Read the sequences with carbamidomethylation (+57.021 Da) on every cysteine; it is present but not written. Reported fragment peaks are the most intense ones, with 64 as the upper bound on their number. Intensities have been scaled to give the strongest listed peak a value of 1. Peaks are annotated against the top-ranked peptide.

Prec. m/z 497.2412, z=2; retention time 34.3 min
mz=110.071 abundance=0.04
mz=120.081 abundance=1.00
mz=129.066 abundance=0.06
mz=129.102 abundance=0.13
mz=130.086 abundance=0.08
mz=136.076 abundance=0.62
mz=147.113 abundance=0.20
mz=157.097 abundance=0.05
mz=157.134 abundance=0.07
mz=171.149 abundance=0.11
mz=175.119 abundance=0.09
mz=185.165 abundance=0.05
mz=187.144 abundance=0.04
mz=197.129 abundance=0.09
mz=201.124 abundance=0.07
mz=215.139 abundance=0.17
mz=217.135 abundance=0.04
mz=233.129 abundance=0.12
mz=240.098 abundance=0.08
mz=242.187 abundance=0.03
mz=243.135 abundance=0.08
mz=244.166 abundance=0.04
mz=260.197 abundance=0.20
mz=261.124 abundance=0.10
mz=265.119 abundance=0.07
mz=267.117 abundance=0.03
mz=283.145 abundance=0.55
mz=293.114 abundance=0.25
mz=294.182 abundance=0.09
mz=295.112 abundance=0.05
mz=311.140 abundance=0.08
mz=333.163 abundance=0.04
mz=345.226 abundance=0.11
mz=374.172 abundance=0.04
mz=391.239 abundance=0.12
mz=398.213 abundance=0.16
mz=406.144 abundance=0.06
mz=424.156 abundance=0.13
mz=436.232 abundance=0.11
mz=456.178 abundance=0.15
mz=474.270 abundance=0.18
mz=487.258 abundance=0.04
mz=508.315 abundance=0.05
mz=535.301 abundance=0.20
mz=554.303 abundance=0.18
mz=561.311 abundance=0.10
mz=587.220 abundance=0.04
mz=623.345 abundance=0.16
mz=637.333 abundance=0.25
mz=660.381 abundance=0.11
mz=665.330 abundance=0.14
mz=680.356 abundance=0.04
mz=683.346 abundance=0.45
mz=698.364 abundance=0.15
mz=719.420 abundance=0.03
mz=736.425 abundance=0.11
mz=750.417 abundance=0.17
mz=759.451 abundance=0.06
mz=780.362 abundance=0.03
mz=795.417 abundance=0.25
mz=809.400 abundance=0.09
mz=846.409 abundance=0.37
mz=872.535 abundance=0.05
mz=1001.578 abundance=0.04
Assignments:
147.113 y1
260.197 y2
391.239 y3
554.303 y4
683.346 y5
846.409 y6
311.140 b2
129.102 y1-H2O
130.086 y1-NH3
242.187 y2-H2O
665.330 y5-H2O
283.145 a2
265.119 internal YE-CO
267.117 internal YM-CO
293.114 internal YE
295.112 internal YM
406.144 internal EYM-H2O
424.156 internal EYM
456.178 internal YEY
587.220 internal YEYM
120.081 Imm-F
136.076 Imm-Y
Ranking:
- FYEYMLK (prob. 0.99)
Precursor mass error: +0.1 ppm
Explained intensity: 55%
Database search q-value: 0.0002
Neutral mass: 992.468 Da
Order not fixed by the main ion series: none

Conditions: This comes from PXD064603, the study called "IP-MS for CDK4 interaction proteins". The sample was obtained from Homo sapiens. Proteins were subjected to digestion with trypsin. Tandem mass spectra were obtained on Orbitrap Fusion Lumos by means of HCD fragmentation.